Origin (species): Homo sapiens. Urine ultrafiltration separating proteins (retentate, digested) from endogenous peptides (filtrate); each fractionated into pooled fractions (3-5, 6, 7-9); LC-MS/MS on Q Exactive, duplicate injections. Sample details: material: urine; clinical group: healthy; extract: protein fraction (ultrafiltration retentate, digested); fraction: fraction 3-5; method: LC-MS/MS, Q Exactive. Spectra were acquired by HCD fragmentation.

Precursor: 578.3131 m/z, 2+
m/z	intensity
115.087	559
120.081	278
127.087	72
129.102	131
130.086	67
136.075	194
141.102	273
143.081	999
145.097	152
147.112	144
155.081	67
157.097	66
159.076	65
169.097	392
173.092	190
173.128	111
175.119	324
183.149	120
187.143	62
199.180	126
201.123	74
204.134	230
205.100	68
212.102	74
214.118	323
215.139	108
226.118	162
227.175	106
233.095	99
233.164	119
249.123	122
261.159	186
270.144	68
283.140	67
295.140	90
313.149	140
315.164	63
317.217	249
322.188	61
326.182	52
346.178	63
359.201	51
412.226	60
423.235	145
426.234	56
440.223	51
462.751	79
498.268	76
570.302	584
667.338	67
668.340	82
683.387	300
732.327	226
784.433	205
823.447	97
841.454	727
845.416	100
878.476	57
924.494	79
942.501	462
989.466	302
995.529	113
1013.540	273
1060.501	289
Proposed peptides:
* AAATGTIFTFR	99%
Mods: none | Chemical formula: C53H82N14O15 | Mass error: +2.8 ppm | Explained intensity: 60% | Source protein: Plasma serine protease inhibitor (SERPINA5, P05154) | Protein positions: 363-373 | Species: Homo sapiens | Measured neutral mass: 1154.612 Da
Peak labels: 175.119 is y1; 322.188 is y2; 423.235 is y3; 570.302 is y4; 683.387 is y5; 784.433 is y6; 841.454 is y7; 942.501 is y8; 1013.540 is y9; 143.081 is b2; 214.118 is b3; 315.164 is b4; 823.447 is y7-H2O; 412.226 is y7-H2O(2+); 924.494 is y8-H2O; 462.751 is y8-H2O(2+); 995.529 is y9-H2O; 498.268 is y9-H2O(2+); 115.087 is a2; 145.097 is int. AT-CO; 155.081 is int. AT-H2O; 159.076 is int. TG; 173.092 is int. AT; 187.143 is int. TI-CO; 215.139 is int. TI; 233.164 is int. IF-CO; 249.123 is int. FT; 261.159 is int. IF; 120.081 is Imm-F
Likely also present: PAGSLGSYSYR (2+, m/z 579.28): 169.097 is b2; 226.118 is b3; 313.149 is b4; 426.234 is b5; 732.327 is y6; 845.416 is y7; 989.466 is y9; 1060.501 is y10